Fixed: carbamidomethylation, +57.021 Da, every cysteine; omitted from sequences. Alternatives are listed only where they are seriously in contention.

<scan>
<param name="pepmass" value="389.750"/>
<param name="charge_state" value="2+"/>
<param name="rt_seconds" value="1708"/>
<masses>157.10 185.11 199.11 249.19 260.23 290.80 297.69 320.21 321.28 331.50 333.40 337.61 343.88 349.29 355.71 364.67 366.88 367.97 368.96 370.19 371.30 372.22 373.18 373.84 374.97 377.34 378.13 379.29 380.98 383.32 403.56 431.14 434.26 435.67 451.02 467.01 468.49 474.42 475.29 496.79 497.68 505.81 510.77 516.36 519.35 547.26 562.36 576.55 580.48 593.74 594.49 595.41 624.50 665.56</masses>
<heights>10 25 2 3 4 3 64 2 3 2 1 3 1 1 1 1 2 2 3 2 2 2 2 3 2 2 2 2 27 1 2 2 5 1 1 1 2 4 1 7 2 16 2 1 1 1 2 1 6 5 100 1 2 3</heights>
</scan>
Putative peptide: IAPTIQK(+8.01) (very strong)
Molecular formula: C29[13C]6H63N7[15N]2O10
Theoretical neutral mass: 777.4840 Da
Intensity explained: 67%
Cleavages seen: 2 of 6
Protein's organism: Staphylococcus aureus
Precursor neutral mass: 777.485 Da
Residues the ladder does not order: P3-K7
Fragment annotation: y5 = 594.49, y5 2+ = 297.69, precursor-H2O 2+ = 380.98, b2 = 185.11, a2 = 157.10, y6 = 665.56, a5 = 468.49, y3-NH3 = 379.29, y5 isotope = 595.41

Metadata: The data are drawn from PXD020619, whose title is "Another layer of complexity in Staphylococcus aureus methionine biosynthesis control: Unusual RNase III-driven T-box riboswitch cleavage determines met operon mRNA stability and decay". The sample derives from Staphylococcus aureus subsp. aureus str. Newman. enzyme=trypsin. Fragmented using CID. Expect fragment mass errors of up to 0.5 m/z.